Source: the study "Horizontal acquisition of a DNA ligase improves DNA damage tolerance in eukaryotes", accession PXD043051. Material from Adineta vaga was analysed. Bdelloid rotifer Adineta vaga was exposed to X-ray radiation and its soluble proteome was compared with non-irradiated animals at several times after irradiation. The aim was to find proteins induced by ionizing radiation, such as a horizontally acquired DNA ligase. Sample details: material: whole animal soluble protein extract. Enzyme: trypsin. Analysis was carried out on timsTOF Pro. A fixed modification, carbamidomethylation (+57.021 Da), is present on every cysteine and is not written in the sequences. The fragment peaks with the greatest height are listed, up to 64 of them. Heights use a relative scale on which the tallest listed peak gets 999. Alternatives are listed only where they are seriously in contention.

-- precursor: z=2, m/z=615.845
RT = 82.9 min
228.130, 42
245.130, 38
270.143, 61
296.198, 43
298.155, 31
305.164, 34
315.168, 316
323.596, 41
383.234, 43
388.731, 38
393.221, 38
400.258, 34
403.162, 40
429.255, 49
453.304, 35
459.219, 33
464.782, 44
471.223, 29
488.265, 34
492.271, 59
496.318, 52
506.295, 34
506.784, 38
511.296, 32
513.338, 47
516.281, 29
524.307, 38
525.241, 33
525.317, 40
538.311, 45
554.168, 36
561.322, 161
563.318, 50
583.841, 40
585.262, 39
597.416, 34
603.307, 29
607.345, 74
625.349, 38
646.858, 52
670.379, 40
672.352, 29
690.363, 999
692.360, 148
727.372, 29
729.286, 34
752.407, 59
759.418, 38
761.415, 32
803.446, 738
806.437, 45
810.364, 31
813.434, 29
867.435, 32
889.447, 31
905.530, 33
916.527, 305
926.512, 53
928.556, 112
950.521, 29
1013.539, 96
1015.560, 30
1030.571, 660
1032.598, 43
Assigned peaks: 690.36 y5, 803.45 y6, 1030.57 y8, 315.17 b3, 916.53 y7, 561.32 y4, 1013.54 y8-NH3, 670.38 b6, 393.22 y6-H2O++, 506.78 y8-H2O++, 524.31 b5-NH3, 672.35 y5-H2O
Proposed peptide: SLNLIECLLR
Reliability: 99%
Competing matches: nothing close
Modified residues: only the fixed ones
Theoretical neutral mass: 1229.6802 Da
Intensity explained: 61%
Cleavages seen: 5 of 9
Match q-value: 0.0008
Precursor neutral mass: 1229.675 Da
Order taken from the database: S1-L2, C7-R10